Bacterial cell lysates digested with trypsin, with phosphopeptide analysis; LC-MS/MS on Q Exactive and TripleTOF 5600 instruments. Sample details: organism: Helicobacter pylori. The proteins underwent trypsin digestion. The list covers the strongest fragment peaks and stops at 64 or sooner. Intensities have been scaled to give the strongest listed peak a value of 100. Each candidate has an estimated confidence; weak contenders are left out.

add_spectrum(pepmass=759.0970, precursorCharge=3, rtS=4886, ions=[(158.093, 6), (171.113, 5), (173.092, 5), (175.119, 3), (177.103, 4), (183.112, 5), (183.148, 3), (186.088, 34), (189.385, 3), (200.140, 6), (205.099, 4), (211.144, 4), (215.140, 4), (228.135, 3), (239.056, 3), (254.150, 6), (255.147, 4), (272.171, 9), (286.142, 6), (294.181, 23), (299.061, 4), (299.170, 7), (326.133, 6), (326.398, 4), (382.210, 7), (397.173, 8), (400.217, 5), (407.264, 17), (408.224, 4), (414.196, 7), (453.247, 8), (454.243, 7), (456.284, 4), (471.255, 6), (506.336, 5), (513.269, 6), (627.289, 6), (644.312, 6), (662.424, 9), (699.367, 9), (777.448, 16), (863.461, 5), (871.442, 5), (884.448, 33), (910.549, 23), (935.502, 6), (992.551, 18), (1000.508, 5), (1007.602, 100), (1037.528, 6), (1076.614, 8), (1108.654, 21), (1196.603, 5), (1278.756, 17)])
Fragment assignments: 175.119 y(1) +R | 910.549 y(8) | 1007.602 y(9) +P | 1108.654 y(10) +T | 1278.756 y(12) +GI | 186.088 b(2) +[+57.0215]-AG | 299.170 b(3) +I | 400.217 b(4) +T | 471.255 b(5) +A | 699.367 b(7) +VE | 884.448 b(9) +NA | 382.210 b(4)-H2O | 453.247 b(5)-H2O | 1037.528 b(11)-NH3 | 158.093 a(2) | 171.113 int GI | 173.092 int TA | 183.148 int PL-CO | 200.140 int LN-CO | 211.144 int PL | 215.140 int IT | 228.135 int LN | 414.196 int AVEN
Top candidate: [+57.0215]-AGITAVENALGITPPLNAQLVR
Assignment confidence: 70%
Neutral mass: 2274.269 Da